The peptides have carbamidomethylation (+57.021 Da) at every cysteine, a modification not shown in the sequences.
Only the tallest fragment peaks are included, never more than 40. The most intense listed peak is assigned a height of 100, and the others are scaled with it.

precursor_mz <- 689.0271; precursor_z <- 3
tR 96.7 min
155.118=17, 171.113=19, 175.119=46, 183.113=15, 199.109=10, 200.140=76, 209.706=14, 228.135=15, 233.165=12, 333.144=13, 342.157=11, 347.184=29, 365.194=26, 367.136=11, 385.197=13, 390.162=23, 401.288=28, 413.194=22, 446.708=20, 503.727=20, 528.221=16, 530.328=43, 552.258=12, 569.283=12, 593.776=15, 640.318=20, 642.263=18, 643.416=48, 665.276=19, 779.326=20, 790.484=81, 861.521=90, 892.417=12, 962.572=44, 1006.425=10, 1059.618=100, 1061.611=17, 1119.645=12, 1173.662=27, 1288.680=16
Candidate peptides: {"NLHGFAHDNPTAFLEILR": 0.99}
Modifications: none
Calculated monoisotopic mass: 2064.0541 Da
Share of listed intensity explained: 80%
Bonds covered: 14 of 17
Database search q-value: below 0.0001
Species: Toxoplasma gondii
Stretches of unproven order: N1-L2, G4-F5
What each peak is: {"PT-CO internal": 171.113, "y1": 175.119, "PT internal": 199.109, "a2": 200.140, "b2": 228.135, "HGF internal": 342.157, "b3-H2O": 347.184, "b3": 365.194, "HDN internal": 367.136, "y3": 401.288, "HGFA internal": 413.194, "b8++": 446.708, "b9++": 503.727, "y4": 530.328, "b10++": 552.258, "b5": 569.283, "b11-H2O++": 593.776, "b6": 640.318, "y5": 643.416, "y6": 790.484, "y7": 861.521, "b8": 892.417, "y8": 962.572, "y9": 1059.618, "y10": 1173.662, "y11": 1288.680}

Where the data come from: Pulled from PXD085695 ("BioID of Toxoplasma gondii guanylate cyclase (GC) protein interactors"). The sample was prepared from Toxoplasma gondii RH. Experimental condition: strain: RH; material: tachyzoites (purified from human foreskin fibroblasts); treatment: biotin 160 µM; time: 18 h; medium: D10 medium on human foreskin fibroblasts; extract: streptavidin pull-down of biotinylated proteins, on-bead trypsin digest. Enzyme used for proteolysis: trypsin. The experiment used Q Exactive as its mass spectrometer.